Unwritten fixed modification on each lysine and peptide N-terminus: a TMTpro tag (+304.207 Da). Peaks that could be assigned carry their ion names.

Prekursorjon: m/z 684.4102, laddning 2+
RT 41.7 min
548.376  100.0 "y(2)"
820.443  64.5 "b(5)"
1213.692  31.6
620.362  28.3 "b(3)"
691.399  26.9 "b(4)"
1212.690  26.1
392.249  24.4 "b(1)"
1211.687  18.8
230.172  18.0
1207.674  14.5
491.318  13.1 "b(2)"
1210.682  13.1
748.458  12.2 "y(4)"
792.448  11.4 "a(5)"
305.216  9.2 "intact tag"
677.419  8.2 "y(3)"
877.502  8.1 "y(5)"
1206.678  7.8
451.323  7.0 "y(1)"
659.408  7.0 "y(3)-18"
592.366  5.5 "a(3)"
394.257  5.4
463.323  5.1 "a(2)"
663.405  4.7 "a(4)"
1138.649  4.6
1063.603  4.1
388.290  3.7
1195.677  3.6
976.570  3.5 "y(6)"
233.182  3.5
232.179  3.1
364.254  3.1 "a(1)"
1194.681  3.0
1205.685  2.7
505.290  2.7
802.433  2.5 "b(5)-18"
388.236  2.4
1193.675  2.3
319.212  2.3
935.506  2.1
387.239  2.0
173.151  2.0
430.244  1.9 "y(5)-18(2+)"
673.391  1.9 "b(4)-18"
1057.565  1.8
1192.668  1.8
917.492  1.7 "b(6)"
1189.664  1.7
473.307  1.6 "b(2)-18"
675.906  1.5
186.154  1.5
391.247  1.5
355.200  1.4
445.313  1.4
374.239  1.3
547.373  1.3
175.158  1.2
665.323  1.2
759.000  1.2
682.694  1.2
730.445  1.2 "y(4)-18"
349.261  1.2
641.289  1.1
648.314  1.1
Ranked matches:
1) SVEAEPK, 0.99
Elemental formula: C48[13C]14H104N10[15N]4O19
Theoretical neutral mass: 1366.7953 Da
Precursor mass error: +7.7 ppm
Matched intensity: 63%
Bond coverage: 6 of 6
Protein match: Oxysterol-binding protein-related protein 1 (Osbpl1a, Q91XL9)
Protein positions: 683-689
Protein's organism: Mus musculus

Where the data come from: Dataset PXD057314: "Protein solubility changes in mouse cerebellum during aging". The sample under study is from Mus musculus. Conditions of this sample: run type: fraction series; material: cerebellum; fraction: 54. Enzyme: trypsin. MS instrument: Orbitrap Exploris 480 | fragmentation: HCD.